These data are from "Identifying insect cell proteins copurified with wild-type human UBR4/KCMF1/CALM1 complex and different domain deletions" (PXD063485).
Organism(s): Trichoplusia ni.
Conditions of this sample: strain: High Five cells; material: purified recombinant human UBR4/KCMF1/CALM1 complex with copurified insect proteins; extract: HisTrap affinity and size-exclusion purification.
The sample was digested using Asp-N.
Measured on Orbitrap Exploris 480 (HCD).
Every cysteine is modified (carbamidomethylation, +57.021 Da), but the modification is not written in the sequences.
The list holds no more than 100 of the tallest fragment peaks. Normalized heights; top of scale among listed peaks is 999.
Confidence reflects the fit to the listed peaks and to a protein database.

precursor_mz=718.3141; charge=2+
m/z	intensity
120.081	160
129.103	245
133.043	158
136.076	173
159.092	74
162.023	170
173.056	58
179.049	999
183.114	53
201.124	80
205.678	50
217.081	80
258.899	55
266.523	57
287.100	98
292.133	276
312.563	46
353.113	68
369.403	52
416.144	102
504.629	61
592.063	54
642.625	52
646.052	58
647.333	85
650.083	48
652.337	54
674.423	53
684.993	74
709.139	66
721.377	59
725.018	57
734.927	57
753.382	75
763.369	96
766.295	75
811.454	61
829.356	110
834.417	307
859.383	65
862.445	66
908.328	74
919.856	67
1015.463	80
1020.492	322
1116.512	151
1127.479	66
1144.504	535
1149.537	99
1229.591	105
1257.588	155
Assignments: y1 +C at 179.05, y2 +L at 292.13, y7 at 834.42, y8 +W at 1020.49, y9 +E at 1149.54, b2 +DG at 173.06, b3 +N at 287.10, b4 +E at 416.14, b7 +WAR at 829.36, b9 +VS at 1015.46, b10 +E at 1144.50, b11 +L at 1257.59, b10-NH3 at 1127.48, a10 at 1116.51, a11 at 1229.59, internal SE at 217.08, imm(C(cam)) at 133.04, imm(W) at 159.09
Match: DGNEWARVSELC, probability 99%
Matched intensity: 60% | Cleavages seen: 8 of 11 | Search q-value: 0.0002 | Protein's organism: Trichoplusia ni | Observed mass: 1434.614 Da